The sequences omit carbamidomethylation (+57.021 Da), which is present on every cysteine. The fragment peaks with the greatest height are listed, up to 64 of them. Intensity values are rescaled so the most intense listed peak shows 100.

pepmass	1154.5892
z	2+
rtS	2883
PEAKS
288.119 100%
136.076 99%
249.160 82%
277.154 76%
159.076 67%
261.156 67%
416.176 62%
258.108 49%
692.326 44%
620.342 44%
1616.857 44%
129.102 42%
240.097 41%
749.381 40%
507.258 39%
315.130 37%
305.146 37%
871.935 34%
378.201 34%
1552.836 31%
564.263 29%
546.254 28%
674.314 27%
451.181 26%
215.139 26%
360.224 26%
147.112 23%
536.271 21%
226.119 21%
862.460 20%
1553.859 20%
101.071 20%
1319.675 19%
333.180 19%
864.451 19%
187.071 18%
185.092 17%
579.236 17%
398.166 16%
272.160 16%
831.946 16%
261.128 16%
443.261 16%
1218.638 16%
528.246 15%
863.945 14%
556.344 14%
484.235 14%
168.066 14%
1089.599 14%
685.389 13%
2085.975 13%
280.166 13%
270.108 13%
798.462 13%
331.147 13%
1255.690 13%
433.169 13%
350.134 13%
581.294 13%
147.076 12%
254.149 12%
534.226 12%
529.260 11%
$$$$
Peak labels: 147.112 = y1; 261.156 = y2; 360.224 = y3; 507.258 = y4; 620.342 = y5; 749.381 = y6; 862.460 = y7; 1089.599 = y9; 1218.638 = y10; 1319.675 = y11; 1616.857 = y14; 277.154 = b2; 378.201 = b3; 564.263 = b5; 692.326 = b6; 129.102 = y1-H2O; 443.261 = y4-CH4SO; 556.344 = y5-CH4SO; 685.389 = y6-CH4SO; 1255.690 = y11-CH4SO; 863.945 = y15-H2O 2+; 864.451 = y15-NH3 2+; 546.254 = b5-H2O; 674.314 = b6-H2O; 249.160 = a2; 536.271 = a5; 159.076 = internal-TG; 185.092 = internal-PS; 187.071 = internal-GE; 215.139 = internal-LT; 226.119 = internal-QP; 240.097 = internal-EQ-H2O; 254.149 = internal-LTG-H2O; 258.108 = internal-EQ; 261.128 = internal-LM(ox); 270.108 = internal-TGE-H2O; 272.160 = internal-LTG; 288.119 = internal-TGE; 315.130 = internal-GEQ; 416.176 = internal-TGEQ; 101.071 = imm(Q); 136.076 = imm(Y)
Call: YLTGEQPSLTENLLELM(ox)VNK
Reliability: high, 99%
Not ruled out: none found
Molecular formula: C101H166N24O35S
Monoisotopic mass: 2307.1668 Da
Share of listed intensity explained: 79%
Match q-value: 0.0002
Protein: EGF-like domain-containing protein (LOC106606371, A0A1S3S0Q1)
Protein positions: 192-211
Taxon: Salmo salar
Observed mass: 2307.164 Da
Residues whose order the peaks leave open: Y1-L2, G4-E5, P7-L9, N12-L13

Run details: Species sampled: Salmo salar. Recorded for this sample: material: blood serum. The peptides come from proteins digested with trypsin. Fragment spectra were generated by HCD and measured on Q Exactive.